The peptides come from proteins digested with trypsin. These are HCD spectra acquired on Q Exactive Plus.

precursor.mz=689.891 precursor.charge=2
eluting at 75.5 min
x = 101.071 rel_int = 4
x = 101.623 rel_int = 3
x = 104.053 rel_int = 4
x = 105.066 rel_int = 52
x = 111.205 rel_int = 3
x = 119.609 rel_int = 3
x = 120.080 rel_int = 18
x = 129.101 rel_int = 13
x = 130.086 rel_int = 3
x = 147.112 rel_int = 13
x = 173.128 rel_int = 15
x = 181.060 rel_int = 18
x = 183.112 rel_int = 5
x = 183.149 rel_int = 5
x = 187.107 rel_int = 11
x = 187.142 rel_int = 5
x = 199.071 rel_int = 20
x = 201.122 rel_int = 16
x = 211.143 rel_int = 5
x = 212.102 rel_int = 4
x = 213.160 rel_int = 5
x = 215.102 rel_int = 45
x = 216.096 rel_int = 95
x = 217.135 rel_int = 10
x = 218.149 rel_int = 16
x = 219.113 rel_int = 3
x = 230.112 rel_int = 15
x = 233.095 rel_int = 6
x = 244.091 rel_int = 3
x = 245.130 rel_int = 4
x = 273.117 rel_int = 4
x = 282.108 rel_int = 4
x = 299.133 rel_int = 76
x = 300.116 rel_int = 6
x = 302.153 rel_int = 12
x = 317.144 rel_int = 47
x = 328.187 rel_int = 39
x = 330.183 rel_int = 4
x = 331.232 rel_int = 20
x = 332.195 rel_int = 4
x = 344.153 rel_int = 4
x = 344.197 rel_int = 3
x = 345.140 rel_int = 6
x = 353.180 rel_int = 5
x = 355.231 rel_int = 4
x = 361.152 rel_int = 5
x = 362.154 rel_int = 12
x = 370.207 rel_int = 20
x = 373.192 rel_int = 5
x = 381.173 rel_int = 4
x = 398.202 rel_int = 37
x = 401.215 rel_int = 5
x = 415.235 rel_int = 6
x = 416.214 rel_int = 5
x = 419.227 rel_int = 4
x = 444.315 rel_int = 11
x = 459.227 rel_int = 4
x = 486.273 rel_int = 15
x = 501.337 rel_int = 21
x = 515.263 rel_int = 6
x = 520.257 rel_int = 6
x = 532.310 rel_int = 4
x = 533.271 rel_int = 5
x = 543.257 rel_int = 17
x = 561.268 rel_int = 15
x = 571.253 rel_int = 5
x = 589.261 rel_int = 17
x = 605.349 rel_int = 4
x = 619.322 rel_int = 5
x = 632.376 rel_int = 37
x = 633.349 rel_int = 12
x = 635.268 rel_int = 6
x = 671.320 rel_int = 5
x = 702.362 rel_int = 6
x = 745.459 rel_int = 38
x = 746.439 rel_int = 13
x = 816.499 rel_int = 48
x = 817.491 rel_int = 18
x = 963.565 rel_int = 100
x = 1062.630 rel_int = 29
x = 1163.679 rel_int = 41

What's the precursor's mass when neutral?
First m/z − 1.00728, then × 2: 1377.767 Da.

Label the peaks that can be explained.
147.112 is y1 +K | 218.149 is y2 +A | 331.232 is y3 +L | 444.315 is y4 +L | 501.337 is y5 +G | 632.376 is y6 +M | 745.459 is y7 +I | 816.499 is y8 +A | 963.565 is y9 +F | 1062.630 is y10 +V | 1163.679 is y11 +T | 216.096 is b2 +SQ | 317.144 is b3 +T | 416.214 is b4 +V | 129.101 is y1-H2O | 130.086 is y1-NH3 | 201.122 is y2-NH3 | 199.071 is b2-NH3 | 299.133 is b3-H2O | 300.116 is b3-NH3 | 398.202 is b4-H2O | 212.102 is int QT-H2O | 217.135 is int IM-CO | 219.113 is int FA | 230.112 is int QT | 245.130 is int IM | 302.153 is int IMG | 332.195 is int FAI | 355.231 is int GLLA | 415.235 is int IMGL | 419.227 is int TVFA | 101.071 is imm Q | 104.053 is imm M | 120.080 is imm F

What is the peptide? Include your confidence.
SQTVFAIMGLLAK
Reliability: 99%

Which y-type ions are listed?
y1, y2, y3, y4, y5, y6, y7, y8, y9, y10 and y11.

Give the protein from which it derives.
Oligopeptide ABC transporter, ATP-binding protein (VC_1094, Q9KT11), residues 48 to 60.

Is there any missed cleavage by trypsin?
There are none.

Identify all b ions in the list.
b2, b3 and b4.